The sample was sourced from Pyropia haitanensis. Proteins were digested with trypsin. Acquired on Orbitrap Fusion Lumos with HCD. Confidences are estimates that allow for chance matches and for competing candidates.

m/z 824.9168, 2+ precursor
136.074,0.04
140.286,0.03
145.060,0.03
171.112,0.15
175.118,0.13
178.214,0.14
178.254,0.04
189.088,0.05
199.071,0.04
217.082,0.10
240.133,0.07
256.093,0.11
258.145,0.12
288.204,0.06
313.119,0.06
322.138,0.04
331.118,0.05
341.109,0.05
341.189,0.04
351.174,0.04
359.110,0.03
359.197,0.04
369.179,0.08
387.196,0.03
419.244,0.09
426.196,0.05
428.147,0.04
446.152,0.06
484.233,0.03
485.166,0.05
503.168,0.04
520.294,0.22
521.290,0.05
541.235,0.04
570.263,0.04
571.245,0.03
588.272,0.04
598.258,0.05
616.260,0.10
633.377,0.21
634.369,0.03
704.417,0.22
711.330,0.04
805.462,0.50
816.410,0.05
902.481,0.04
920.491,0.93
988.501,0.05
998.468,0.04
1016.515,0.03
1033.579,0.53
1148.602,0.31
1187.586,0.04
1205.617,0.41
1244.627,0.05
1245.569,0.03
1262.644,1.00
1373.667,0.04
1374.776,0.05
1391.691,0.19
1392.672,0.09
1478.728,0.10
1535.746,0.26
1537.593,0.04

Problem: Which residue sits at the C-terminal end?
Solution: The residue is arginine (R).

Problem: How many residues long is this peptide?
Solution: 16 residues in total.

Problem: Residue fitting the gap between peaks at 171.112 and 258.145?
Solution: gap=87.033; residue=serine (S); residue mass=87.032

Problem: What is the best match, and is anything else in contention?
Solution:
1) IGSEGGDIDTALTMLR 0.99

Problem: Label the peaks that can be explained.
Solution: 175.118 [y1 +R], 288.204 [y2 +L], 419.244 [y3 +M], 520.294 [y4 +T], 633.377 [y5 +L], 704.417 [y6 +A], 805.462 [y7 +T], 920.491 [y8 +D], 1033.579 [y9 +I], 1148.602 [y10 +D], 1205.617 [y11 +G], 1262.644 [y12 +G], 1391.691 [y13 +E], 1478.728 [y14 +S], 1535.746 [y15 +G], 171.112 [b2 +IG], 258.145 [b3 +S], 616.260 [b7], 902.481 [y8-H2O], 1244.627 [y12-H2O], 1373.667 [y13-H2O], 240.133 [b3-H2O], 369.179 [b4-H2O], 426.196 [b5-H2O], 598.258 [b7-H2O], 711.330 [b8-H2O], 816.410 [parent-NH3^2], 145.060 [internal GS], 189.088 [internal SE-CO], 199.071 [internal SE-H2O], 217.082 [internal SE]

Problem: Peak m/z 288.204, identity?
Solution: Assignment for m/z 288.204: y2, i.e. the last 2 residues (LR), charge 1+.

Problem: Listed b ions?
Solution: b2, b3 and b7.

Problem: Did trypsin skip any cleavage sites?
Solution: Zero.

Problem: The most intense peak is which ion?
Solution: You are looking at y12 at m/z 1262.644, which corresponds to the last 12 residues (GGDIDTALTMLR), charge 1+.